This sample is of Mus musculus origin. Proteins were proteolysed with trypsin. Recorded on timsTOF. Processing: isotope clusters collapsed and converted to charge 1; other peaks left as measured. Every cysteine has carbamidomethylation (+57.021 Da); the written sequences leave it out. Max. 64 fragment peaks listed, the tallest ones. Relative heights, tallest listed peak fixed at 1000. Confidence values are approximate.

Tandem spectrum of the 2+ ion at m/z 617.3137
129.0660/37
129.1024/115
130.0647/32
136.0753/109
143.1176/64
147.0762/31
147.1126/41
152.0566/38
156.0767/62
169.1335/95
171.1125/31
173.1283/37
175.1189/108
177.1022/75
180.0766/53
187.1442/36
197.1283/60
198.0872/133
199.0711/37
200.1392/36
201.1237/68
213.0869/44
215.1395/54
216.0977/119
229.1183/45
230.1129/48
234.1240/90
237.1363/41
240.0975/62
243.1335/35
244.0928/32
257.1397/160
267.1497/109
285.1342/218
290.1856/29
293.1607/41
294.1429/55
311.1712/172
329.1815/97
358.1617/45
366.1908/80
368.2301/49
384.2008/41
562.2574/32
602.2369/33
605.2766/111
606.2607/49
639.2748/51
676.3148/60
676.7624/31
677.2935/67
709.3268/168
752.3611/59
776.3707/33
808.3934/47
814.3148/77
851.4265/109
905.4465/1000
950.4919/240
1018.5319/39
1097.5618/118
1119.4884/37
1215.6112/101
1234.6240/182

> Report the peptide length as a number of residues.
Length: 11 residues.

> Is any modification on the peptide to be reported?
No, none to report.

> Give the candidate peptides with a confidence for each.
QSIPVFNESGR
Estimated confidence: 99%
Alternatives: none in contention

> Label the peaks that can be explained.
175.1189	y1
198.0872	b2-H2O
199.0711	b2-NH3
216.0977	b2
311.1712	b3-H2O
329.1815	b3
562.2574	y5
709.3268	y6
808.3934	y7
905.4465	y8
1018.5319	y9

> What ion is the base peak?
m/z 905.4465 = y8; the last 8 residues (PVFNESGR), charge 1+.

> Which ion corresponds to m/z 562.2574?
That's y5 at m/z 562.2574, in other words the last 5 residues (NESGR), charge 1+.

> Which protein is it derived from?
Very-long-chain (3R)-3-hydroxyacyl-CoA dehydratase 3 (Hacd3, Q8K2C9), residues 299 to 309.

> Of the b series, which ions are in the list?
b2 and b3.